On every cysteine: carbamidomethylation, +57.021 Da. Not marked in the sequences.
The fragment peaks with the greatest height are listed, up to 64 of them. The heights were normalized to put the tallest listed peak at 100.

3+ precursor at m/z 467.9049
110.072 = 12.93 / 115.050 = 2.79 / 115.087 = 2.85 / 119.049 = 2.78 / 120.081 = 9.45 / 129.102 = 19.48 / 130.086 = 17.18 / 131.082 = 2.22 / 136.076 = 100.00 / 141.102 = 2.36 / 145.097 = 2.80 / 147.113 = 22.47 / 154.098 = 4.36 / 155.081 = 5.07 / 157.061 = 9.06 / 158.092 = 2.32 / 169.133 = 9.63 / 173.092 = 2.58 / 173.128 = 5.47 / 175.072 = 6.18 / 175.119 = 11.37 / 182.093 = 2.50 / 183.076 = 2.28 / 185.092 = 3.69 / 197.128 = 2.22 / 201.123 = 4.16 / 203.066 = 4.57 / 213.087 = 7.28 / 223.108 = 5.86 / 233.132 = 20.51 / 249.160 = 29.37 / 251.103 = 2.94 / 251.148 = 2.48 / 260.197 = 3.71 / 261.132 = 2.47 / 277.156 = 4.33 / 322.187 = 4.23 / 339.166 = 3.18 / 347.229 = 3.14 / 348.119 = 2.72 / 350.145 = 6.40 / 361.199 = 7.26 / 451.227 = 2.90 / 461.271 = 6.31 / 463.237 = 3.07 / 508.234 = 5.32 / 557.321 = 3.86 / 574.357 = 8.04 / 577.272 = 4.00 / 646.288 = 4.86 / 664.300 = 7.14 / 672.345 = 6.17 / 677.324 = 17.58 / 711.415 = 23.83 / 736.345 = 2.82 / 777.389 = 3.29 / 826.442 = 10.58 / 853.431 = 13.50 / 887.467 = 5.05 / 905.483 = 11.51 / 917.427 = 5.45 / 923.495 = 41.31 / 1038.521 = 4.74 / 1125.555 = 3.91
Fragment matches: 136.08 -> Imm-Y | 923.50 -> y8 | 249.16 -> a2 | 711.42 -> y6 | 147.11 -> y1 | 129.10 -> y1-18 | 130.09 -> y1-17 | 110.07 -> Imm-H | 905.48 -> y8-18 | 826.44 -> y7 | 574.36 -> y5 | 213.09 -> DP internal | 664.30 -> PDHINS internal | 350.15 -> PDH internal | 461.27 -> y4 | 175.07 -> SD-28 internal | 223.11 -> YS-28 internal | 173.13 -> SL-28 internal | 1038.52 -> y9 | 203.07 -> SD internal | 277.16 -> b2 | 201.12 -> SL internal | 577.27 -> PDHIN internal | 1125.56 -> y10 | 260.20 -> y2 | 185.09 -> DP-28 internal | 347.23 -> y3 | 251.10 -> YS internal | 251.15 -> HI internal
Putative peptide: LYSDPDHINSLK
Confidence in the match: 50%
Could also be: LYSDPDHLNSLK, probability 50%
The I/L forms fit the peaks equally well.

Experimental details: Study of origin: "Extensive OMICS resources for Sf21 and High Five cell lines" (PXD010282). The study's record names Spodoptera frugiperda and Trichoplusia ni. The sample: strain: Sf21; material: cells; extract: tryptic peptides, high pH reversed-phase prefractionated; method: MaxQuant Andromeda peak list, HCD FTMS. Digest: trypsin. The peak lists were processed by MaxQuant, which moves fragments of known charge to their 1+ m/z.